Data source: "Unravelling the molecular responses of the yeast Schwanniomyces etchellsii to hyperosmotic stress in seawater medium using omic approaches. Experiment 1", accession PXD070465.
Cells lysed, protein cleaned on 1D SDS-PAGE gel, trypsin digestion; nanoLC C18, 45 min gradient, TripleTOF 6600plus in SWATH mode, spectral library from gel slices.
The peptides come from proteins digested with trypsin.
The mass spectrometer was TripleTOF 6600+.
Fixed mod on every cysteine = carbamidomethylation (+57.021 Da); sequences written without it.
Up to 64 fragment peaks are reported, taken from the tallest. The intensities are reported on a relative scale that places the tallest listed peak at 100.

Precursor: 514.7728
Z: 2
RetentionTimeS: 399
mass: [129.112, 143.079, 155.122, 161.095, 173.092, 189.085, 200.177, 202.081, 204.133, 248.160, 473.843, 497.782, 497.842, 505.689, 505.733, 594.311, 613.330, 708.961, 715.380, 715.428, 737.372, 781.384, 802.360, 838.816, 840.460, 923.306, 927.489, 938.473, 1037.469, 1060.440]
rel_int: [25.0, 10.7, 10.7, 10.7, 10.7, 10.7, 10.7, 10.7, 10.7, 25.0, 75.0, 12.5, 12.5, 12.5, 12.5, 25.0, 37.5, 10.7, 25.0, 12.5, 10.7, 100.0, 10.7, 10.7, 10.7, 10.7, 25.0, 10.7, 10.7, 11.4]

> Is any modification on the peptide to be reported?
Nope.

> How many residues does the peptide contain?
Length: 9 residues.

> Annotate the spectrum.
[(248.160, "y2"), (613.330, "y5"), (840.460, "y7"), (927.489, "y8"), (189.085, "b2"), (781.384, "b7"), (161.095, "a2")]

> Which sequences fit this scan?
TSNLHIDTK
Match probability: 0.98

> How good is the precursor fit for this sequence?
Calculated m/z 514.7722 implies an error of +1.2 ppm.